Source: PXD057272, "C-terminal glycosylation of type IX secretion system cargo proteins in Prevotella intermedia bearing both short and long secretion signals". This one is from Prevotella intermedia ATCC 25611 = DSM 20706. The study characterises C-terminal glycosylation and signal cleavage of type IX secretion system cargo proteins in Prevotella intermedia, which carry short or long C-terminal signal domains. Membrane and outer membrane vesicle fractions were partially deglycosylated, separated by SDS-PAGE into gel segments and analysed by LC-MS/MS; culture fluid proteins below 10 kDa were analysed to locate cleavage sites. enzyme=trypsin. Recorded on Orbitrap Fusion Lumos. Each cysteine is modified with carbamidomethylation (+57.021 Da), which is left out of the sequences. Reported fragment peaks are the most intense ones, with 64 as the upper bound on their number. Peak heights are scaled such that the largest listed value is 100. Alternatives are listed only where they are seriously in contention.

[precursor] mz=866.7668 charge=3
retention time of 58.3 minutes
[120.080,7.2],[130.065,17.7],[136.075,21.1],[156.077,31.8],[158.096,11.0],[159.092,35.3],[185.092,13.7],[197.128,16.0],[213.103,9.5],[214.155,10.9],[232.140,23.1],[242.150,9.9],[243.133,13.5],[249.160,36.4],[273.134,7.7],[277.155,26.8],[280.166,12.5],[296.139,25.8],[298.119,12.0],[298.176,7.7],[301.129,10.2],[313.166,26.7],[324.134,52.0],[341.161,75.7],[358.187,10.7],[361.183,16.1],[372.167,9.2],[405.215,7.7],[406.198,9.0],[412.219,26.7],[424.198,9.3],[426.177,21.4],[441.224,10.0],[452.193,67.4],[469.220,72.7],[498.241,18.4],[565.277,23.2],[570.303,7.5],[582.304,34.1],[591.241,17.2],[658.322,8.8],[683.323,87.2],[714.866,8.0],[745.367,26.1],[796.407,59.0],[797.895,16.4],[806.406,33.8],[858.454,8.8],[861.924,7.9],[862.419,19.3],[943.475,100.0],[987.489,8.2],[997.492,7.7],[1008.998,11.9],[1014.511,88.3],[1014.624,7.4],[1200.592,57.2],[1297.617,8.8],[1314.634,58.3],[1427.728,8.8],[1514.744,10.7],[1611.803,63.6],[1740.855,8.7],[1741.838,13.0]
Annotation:
ion	m/z
y2	232.140
y3	361.183
y4	498.241
y6	683.323
y7	796.407
y8	943.475
y9	1014.511
y10	1200.592
y11	1314.634
y12	1427.728
y13	1514.744
y14	1611.803
y14²⁺	806.406
y15	1740.855
y17²⁺	1008.998
b2	341.161
b3	469.220
b4	582.304
b5	745.367
b6	858.454
b7	987.489
y9-NH3	997.492
y11-NH3	1297.617
y14-NH3²⁺	797.895
y15-H2O²⁺	861.924
y15-NH3²⁺	862.419
b2-NH3	324.134
b3-NH3	452.193
b4-NH3	565.277
a2	313.166
a3	441.224
int. PS	185.092
int. QI-CO	214.155
int. QI	242.150
int. IE	243.133
int. IY-CO	249.160
int. NW-CO	273.134
int. IY	277.155
int. PSI-H2O	280.166
int. PSI	298.176
int. NW	301.129
int. NWA	372.167
int. QIY	405.215
int. YIE	406.198
int. PSIN	412.219
imm. F	120.080
imm. Y	136.075
imm. W	159.092
Peptide call: (+26)-QWQIYIEPSINWAFLGQHEGR
Confidence: good
Precursor mass error: -1.1 ppm | Explained intensity: 86% | Bonds covered: 17 of 20 | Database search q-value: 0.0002 | Neutral mass: 2597.279 Da